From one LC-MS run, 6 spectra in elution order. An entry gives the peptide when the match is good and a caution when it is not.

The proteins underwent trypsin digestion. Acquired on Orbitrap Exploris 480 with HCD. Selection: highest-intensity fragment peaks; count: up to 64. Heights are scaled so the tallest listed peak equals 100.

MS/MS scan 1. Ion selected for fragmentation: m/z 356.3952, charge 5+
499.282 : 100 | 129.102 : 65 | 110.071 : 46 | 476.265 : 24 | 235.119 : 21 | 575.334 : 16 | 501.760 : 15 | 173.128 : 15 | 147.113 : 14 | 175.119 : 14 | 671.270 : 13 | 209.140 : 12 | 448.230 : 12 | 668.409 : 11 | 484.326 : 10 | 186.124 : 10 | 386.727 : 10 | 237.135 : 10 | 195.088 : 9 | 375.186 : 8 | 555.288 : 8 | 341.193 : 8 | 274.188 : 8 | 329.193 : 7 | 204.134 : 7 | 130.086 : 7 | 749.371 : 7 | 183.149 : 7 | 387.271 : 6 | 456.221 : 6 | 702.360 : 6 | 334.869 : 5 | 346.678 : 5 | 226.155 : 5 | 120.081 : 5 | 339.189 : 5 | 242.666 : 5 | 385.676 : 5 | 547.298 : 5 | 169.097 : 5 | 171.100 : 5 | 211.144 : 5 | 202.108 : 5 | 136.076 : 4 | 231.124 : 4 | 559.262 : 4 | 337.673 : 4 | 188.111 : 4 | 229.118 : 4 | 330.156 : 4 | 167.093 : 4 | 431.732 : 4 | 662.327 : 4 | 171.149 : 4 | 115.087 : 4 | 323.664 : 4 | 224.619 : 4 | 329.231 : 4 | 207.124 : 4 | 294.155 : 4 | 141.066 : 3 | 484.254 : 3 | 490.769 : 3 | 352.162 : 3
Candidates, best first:
1. FRPPVVTVMGHVDHGK at M+2 (90%)
Calculated mass: 1774.9301 Da; Intensity explained: 31%; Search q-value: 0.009
Peak annotations: 147.113: y(1); 204.134: y(2); 341.193: y(3); 171.100: y(3)^2; 456.221: y(4); 555.288: y(5); 346.678: y(6)^2; 749.371: y(7); 375.186: y(7)^2; 129.102: y(1)-H2O; 130.086: y(1)-NH3; 186.124: y(2)-H2O; 337.673: y(6)-H2O^2; 110.071: H immonium; 120.081: F immonium

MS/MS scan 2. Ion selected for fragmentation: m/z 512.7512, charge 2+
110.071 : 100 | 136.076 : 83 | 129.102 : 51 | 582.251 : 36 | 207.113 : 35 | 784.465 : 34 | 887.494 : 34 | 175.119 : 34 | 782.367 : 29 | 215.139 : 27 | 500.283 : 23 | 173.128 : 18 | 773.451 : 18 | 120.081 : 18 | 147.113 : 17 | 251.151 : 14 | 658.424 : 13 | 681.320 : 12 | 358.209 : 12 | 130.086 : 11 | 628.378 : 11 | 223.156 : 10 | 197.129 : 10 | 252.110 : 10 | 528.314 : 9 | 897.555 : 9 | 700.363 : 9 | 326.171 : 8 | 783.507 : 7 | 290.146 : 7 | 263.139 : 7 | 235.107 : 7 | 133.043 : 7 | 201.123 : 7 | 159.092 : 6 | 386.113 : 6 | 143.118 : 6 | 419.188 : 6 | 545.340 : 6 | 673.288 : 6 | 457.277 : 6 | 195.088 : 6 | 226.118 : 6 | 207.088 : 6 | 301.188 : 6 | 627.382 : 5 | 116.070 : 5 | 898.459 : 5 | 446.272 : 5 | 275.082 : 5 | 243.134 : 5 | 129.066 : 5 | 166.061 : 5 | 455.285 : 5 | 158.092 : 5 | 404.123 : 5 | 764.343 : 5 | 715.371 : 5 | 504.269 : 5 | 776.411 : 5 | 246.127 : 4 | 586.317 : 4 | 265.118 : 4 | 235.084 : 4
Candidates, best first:
1. EITVYEDR (99%)
Calculated mass: 1023.4873 Da; Intensity explained: 28%; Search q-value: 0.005; Specificity: one end was not made by the enzyme
Peak annotations: 175.119: y(1); 290.146: y(2); 419.188: y(3); 582.251: y(4); 681.320: y(5); 782.367: y(6); 243.134: b(2); 158.092: y(1)-NH3; 326.171: b(3)-H2O; 215.139: a(2); 136.076: Y immonium

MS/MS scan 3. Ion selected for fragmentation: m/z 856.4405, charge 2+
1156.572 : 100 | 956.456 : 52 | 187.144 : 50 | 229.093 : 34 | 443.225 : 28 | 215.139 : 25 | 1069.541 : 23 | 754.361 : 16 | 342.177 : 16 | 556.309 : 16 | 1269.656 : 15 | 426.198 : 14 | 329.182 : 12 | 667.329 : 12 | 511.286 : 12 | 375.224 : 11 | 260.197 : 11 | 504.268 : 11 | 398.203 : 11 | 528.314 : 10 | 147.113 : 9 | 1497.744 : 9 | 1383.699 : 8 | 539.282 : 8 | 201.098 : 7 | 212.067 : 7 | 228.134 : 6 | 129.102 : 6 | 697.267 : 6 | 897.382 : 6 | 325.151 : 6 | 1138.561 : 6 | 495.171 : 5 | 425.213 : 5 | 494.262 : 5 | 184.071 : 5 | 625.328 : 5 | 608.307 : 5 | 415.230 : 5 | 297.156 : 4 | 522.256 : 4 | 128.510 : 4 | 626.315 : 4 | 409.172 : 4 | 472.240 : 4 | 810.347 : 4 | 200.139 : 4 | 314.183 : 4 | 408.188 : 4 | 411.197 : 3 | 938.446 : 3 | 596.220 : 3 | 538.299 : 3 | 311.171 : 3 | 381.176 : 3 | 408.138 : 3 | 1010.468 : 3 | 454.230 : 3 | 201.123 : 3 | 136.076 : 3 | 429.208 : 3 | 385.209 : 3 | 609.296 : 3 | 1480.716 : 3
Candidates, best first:
1. TLNNISITTSYEDLK (99%)
Calculated mass: 1710.8676 Da; Intensity explained: 83%; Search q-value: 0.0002; Specificity: one end was not made by the enzyme
Peak annotations: 147.113: y(1); 260.197: y(2); 375.224: y(3); 504.268: y(4); 667.329: y(5); 754.361: y(6); 956.456: y(8); 1069.541: y(9); 1156.572: y(10); 1269.656: y(11); 1383.699: y(12); 1497.744: y(13); 215.139: b(2); 329.182: b(3); 443.225: b(4); 556.309: b(5); 129.102: y(1)-H2O; 938.446: y(8)-H2O; 1138.561: y(10)-H2O; 1480.716: y(13)-NH3; 311.171: b(3)-H2O; 425.213: b(4)-H2O; 426.198: b(4)-NH3; 538.299: b(5)-H2O; 539.282: b(5)-NH3; 625.328: b(6)-H2O; 626.315: b(6)-NH3; 187.144: a(2); 415.230: a(4); 528.314: a(5); 200.139: int LN-CO; 201.098: int NN-CO; 201.123: int IS; 228.134: int LN; 229.093: int NN; 342.177: int LNN; 408.138: int YED; 429.208: int NNIS; 495.171: int SYED; 136.076: Y immonium

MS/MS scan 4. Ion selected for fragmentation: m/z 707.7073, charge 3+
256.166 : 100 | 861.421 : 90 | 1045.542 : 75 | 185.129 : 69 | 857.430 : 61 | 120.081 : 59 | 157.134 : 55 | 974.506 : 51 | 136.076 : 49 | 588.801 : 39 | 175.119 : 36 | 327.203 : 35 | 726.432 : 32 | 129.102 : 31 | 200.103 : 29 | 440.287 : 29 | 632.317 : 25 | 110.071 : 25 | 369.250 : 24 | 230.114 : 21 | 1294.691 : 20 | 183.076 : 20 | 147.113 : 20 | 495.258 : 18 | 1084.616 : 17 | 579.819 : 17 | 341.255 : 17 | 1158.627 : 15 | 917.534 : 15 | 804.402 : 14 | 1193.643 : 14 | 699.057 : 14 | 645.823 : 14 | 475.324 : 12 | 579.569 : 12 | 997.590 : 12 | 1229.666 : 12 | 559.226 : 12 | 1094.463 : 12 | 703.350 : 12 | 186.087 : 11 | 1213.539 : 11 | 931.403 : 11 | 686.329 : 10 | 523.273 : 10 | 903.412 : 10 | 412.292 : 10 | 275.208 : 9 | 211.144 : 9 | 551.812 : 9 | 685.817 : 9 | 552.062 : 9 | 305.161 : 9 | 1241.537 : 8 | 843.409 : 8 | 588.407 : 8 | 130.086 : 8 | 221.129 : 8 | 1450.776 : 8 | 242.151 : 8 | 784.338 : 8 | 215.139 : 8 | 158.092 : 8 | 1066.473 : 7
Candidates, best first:
1. AQTQLEGVTFEDDVLTVKK (99%)
Calculated mass: 2120.1001 Da; Intensity explained: 18%; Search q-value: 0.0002; Specificity: one end was not made by the enzyme
Peak annotations: 147.113: y(1); 275.208: y(2); 475.324: y(4); 588.407: y(5); 917.534: y(8); 1193.643: y(10); 1294.691: y(11); 1450.776: y(13); 200.103: b(2); 129.102: y(1)-H2O; 130.086: y(1)-NH3; 183.076: b(2)-NH3; 120.081: F immonium

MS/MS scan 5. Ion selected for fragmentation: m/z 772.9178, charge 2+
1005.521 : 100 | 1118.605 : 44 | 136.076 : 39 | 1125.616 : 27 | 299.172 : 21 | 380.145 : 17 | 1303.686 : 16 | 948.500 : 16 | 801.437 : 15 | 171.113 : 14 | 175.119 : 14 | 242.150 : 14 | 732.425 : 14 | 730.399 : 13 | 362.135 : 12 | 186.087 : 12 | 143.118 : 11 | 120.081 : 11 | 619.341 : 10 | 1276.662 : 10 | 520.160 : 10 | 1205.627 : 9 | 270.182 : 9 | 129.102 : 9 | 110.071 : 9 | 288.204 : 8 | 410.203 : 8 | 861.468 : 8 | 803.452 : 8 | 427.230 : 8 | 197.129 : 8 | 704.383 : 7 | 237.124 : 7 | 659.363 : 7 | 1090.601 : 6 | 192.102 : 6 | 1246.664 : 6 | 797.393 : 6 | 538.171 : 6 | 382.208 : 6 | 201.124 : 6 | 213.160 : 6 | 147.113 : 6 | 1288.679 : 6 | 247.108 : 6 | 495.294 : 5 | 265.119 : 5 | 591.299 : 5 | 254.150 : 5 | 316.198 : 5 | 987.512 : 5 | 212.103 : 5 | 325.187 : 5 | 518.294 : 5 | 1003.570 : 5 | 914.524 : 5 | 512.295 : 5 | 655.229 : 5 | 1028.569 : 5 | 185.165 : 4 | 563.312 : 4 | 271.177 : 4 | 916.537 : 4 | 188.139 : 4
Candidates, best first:
1. GALGQIGSELTTELR (99%)
Calculated mass: 1543.8206 Da; Intensity explained: 48%; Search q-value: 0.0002; Specificity: one end was not made by the enzyme
Peak annotations: 175.119: y(1); 288.204: y(2); 518.294: y(4); 619.341: y(5); 732.425: y(6); 861.468: y(7); 948.500: y(8); 1005.521: y(9); 1118.605: y(10); 1246.664: y(11); 1303.686: y(12); 242.150: b(3); 299.172: b(4); 427.230: b(5); 271.177: y(2)-NH3; 987.512: y(9)-H2O; 410.203: b(5)-NH3; 143.118: int LG-CO; 171.113: int LG; 186.087: int GQ

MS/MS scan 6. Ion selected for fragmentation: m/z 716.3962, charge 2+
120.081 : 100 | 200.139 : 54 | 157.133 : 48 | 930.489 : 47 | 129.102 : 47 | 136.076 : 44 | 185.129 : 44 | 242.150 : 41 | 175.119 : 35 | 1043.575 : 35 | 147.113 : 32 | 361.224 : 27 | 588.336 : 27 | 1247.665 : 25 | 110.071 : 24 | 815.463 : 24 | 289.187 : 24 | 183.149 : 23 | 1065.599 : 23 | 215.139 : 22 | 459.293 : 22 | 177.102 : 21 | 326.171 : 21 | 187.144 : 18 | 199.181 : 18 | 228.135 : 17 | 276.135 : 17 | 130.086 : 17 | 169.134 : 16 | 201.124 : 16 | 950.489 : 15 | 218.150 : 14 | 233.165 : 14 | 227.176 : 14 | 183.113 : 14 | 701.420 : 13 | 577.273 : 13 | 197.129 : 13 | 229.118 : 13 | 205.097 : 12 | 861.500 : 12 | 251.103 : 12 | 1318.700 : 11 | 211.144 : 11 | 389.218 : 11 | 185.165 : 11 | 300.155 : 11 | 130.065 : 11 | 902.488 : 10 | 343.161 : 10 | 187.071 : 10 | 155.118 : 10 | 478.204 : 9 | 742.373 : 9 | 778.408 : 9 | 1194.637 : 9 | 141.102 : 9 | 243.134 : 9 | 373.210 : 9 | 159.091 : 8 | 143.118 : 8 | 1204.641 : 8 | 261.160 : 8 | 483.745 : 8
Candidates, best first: no confident match